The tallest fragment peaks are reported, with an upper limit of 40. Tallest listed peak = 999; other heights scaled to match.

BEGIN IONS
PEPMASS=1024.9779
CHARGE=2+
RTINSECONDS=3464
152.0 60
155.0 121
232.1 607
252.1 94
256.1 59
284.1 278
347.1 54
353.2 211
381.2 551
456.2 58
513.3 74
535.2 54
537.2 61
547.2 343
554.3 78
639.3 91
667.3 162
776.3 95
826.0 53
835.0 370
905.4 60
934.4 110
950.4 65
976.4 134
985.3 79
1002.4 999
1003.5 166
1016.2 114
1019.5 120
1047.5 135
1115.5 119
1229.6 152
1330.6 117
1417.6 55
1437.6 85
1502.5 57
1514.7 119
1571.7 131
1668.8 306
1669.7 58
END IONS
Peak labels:
232.1  y2
252.1  b3
347.1  y3
353.2  a4
381.2  b4
535.2  b6
547.2  y5
776.3  y7
826.0  y16-H2O++
835.0  y16++
905.4  y8
934.4  b10
976.4  y19++
985.3  y9-NH3
1002.4  y9
1003.5  y9 isotope
1016.2  precursor-H2O++
1019.5  a11
1047.5  b11
1115.5  y10
1229.6  y11
1330.6  y12
1417.6  y13
1502.5  b15
1514.7  y14
1571.7  y15
1668.8  y16
1669.7  y16 isotope
Best match: PPGEPGPSTNIPENDTVDGR
How sure: 99%
Modified residues: none; Molecular formula: C85H133N25O34; Bonds covered: 15 of 19; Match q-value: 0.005; Measured neutral mass: 2047.941 Da

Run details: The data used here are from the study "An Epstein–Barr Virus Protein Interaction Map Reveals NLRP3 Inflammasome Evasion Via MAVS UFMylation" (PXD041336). Biological source: Homo sapiens. The sample: strain: P3HR-1 ZHT/RHT (Burkitt lymphoma B cell line, type II EBV); material: cells; genotype: doxycycline-inducible HA-tagged EBV ORF; treatment: lytic induction (4-hydroxytamoxifen 400 nM and sodium butyrate 500 µM) plus doxycycline 5 µg/ml bait induction; time: 24 h lytic induction, 15 h doxycycline; medium: RPMI-1640 with 10% FBS; extract: anti-HA affinity purification, HA peptide elution. Cleavage enzyme: trypsin. Precursors were fragmented using HCD; instrument: Orbitrap Fusion Lumos. The fragment scans are low resolution (about ±0.5 m/z).